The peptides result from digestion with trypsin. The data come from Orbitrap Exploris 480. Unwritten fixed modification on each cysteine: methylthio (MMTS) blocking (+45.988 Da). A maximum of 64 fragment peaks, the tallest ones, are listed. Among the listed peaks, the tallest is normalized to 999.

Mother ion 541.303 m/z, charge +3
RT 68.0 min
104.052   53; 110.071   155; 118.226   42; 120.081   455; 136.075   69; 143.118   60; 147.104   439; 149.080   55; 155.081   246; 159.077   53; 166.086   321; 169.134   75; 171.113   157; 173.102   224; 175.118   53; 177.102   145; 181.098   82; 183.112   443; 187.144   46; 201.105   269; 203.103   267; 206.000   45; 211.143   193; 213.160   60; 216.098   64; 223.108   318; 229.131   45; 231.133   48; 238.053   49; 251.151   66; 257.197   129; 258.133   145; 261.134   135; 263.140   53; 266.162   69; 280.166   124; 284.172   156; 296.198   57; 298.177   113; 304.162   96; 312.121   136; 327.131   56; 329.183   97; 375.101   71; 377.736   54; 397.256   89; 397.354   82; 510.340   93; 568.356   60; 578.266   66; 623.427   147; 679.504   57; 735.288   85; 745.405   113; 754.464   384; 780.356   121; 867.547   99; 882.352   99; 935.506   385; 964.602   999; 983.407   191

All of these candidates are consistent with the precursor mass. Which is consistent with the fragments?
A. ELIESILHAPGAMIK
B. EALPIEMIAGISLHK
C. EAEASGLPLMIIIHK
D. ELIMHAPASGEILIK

Answer: C

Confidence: confident
Peaks accounted for: 104.052: imm M, 110.071: imm H, 216.098: ASG internal, 266.162: y2-H2O, 284.172: y2, 312.121: b3-H2O, 329.183: ASGL internal, 377.736: y6^2+, 397.256: y3, 510.340: y4, 568.356: PLMII internal, 623.427: y5, 754.464: y6, 867.547: y7, 964.602: y8